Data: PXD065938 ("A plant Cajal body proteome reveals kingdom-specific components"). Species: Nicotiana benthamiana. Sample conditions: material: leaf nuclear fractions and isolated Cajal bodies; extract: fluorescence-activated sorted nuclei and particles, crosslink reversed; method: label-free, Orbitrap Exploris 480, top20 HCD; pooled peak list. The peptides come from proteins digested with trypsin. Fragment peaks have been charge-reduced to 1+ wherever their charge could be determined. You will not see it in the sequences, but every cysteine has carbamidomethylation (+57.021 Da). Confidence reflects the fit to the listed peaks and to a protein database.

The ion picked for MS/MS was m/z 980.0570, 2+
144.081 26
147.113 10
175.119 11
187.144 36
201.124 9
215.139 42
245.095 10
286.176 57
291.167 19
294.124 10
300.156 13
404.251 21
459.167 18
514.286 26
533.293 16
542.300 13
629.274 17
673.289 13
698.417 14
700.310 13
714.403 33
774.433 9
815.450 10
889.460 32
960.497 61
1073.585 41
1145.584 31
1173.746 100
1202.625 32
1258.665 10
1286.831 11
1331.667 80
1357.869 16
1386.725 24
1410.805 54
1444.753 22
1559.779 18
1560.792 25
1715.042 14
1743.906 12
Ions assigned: y1 +R (175.12); y10 (1173.75); y11 +I (1286.83); y12 +A (1357.87); y15 +PM[Oxidation]L (1715.04); b6 (673.29)
Candidate: DEPM[Oxidation]LAIPLLLLIAQHR (confidence 90%)
PTMs: oxidation on M4 | Monoisotopic mass: 1958.1023 Da | Intensity explained: 16% | Bonds covered: 5 of 16 | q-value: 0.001 | Order taken from the database: D1-E2, P3-L5, P8-H16